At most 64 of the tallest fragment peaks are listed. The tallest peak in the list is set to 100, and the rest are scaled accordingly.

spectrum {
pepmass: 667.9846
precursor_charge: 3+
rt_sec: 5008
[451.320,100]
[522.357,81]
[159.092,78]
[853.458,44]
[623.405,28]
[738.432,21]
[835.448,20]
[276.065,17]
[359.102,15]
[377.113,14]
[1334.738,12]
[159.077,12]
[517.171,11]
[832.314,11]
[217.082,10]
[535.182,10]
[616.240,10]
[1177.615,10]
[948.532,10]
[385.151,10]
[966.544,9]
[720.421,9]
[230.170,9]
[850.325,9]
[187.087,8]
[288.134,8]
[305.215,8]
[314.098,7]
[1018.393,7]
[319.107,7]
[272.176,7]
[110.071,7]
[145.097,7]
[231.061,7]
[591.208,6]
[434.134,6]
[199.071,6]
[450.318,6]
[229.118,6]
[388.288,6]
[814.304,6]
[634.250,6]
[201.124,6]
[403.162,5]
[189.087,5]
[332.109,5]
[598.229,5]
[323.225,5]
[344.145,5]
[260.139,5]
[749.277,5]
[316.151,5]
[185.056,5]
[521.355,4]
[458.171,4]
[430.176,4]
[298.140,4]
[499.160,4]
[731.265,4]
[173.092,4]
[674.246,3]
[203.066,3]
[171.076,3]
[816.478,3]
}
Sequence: SAC(+57.02)DTVDTWLDDTAK(+304.21)
Conf.: very strong
Not ruled out: none close
Formula: C78[13C]7H133N19[15N]2O32S; Theoretical neutral mass: 2000.9322 Da; Cleavages seen: 13 of 14; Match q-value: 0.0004; Protein: Cytoplasmic dynein 1 heavy chain 1 (Dync1h1, P38650); Position in protein: 4212-4226; Neutral mass: 2000.932 Da
Peak identities: 451.320 -> y1+; 522.357 -> y2+; 623.405 -> y3+; 738.432 -> y4+; 853.458 -> y5+; 966.544 -> y6+; 159.077 -> b2+; 319.107 -> b3+; 434.134 -> b4+; 535.182 -> b5+; 634.250 -> b6+; 749.277 -> b7+; 850.325 -> b8+; 720.421 -> y4-H2O+; 835.448 -> y5-H2O+; 948.532 -> y6-H2O+; 517.171 -> b5-H2O+; 616.240 -> b6-H2O+; 731.265 -> b7-H2O+; 832.314 -> b8-H2O+; 1018.393 -> b9-H2O+; 145.097 -> int TA-CO; 173.092 -> int TA; 189.087 -> int DT-CO; 199.071 -> int DT-H2O; 201.124 -> int TV; 203.066 -> int DD-CO; 217.082 -> int DT; 229.118 -> int LD; 231.061 -> int DD; 260.139 -> int TW-CO; 276.065 -> int C(+57.02)D; 288.134 -> int TW; 298.140 -> int DTV-H2O; 314.098 -> int DDT-H2O; 316.151 -> int DTV; 332.109 -> int DDT; 344.145 -> int LDD; 359.102 -> int C(+57.02)DT-H2O; 377.113 -> int C(+57.02)DT; 385.151 -> int DTW-H2O; 403.162 -> int DTW; 159.092 -> imm. W; 305.215 -> whole tag

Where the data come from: The sample derives from Rattus norvegicus. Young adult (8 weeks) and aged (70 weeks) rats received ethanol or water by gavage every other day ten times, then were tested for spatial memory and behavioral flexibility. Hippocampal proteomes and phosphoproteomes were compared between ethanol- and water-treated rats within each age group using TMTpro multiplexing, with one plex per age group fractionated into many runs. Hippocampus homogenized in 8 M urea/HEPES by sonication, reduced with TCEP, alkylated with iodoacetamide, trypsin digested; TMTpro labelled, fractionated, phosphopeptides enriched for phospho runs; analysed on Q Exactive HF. Sample details: material: hippocampus; time: young adult (8 weeks old at start); tmt mix: ethanol gavage and water gavage rats; fraction: 6. For digestion, trypsin was used. Instrument for these spectra: Q Exactive HF.